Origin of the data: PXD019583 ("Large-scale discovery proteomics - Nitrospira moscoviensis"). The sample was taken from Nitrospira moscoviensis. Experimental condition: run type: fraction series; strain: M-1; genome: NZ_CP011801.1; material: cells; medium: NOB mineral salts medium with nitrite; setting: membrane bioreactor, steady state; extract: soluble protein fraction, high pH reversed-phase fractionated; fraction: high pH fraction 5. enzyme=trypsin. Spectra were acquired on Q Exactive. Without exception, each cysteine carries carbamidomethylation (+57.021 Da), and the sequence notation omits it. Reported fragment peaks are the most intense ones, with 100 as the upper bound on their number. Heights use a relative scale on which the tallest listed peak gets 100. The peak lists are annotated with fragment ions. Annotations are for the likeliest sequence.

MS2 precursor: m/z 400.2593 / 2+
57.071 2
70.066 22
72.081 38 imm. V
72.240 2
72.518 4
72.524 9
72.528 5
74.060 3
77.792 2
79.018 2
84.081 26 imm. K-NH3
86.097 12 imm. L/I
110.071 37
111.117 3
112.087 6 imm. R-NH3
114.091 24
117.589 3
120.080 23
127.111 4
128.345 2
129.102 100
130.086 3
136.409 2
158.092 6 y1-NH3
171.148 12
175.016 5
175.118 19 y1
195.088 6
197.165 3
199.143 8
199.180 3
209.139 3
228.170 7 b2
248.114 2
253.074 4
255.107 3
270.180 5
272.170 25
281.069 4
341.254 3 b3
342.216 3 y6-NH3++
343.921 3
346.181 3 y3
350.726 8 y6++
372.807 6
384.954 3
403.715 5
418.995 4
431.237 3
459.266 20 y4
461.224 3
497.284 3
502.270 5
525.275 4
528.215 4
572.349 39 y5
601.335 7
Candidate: VKLLNGR, moderate